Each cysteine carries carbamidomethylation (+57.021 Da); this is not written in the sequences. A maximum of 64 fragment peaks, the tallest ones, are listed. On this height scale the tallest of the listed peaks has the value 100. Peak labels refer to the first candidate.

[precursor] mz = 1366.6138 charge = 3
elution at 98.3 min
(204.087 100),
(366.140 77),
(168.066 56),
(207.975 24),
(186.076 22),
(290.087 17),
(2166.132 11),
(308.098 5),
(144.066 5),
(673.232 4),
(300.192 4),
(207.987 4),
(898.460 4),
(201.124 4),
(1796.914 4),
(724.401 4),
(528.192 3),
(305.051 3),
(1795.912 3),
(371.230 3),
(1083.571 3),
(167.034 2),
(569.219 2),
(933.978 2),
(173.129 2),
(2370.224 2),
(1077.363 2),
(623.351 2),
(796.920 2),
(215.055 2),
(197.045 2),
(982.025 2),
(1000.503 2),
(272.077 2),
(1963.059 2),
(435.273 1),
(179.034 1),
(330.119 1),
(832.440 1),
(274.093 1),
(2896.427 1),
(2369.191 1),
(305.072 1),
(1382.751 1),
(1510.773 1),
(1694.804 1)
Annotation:
144.066: oxonium HexNAc fragment
168.066: oxonium HexNAc-2H2O
173.129: a2
186.076: oxonium HexNAc-H2O
201.124: b2
204.087: oxonium HexNAc
290.087: oxonium NeuGc-H2O
300.192: b3
308.098: oxonium NeuGc
366.140: oxonium HexHexNAc
371.230: b4
435.273: y3
528.192: oxonium Hex2HexNAc
623.351: y5
724.401: y6
796.920: y15++
832.440: y16++
982.025: Y0++
1083.571: Y1++
1510.773: b16-H2O
1963.059: Y0
2166.132: Y1
Best match: TVVAPSTEGGLN[Glycan:HexNAc5Hex5NeuGc1]LTSTFLR isolated at M+2
Match probability: 90%
Modifications: an N-glycan of composition HexNAc5Hex5NeuGc1 on N12; Elemental formula: C167H275N29O88; Theoretical neutral mass: 4094.7935 Da; Explained intensity: 82%; Order taken from the database: T1-V2, P5-L13, S15-T16, F17-R19

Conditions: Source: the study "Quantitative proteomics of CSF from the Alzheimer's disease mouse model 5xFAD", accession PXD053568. The sample analysed here came from Mus musculus. The study tests how amyloid pathology in the 5xFAD Alzheimer's disease mouse model changes the cerebrospinal fluid proteome, using an improved CSF collection method. CSF from 7-month-old 5xFAD mice and wild-type littermates (n = 5 each) was analysed by label-free LC-MS/MS with both data-dependent and data-independent acquisition. Recorded for this sample: material: cerebrospinal fluid. Protein cleavage by trypsin. The instrument was Q Exactive HF, and the fragmentation method was HCD.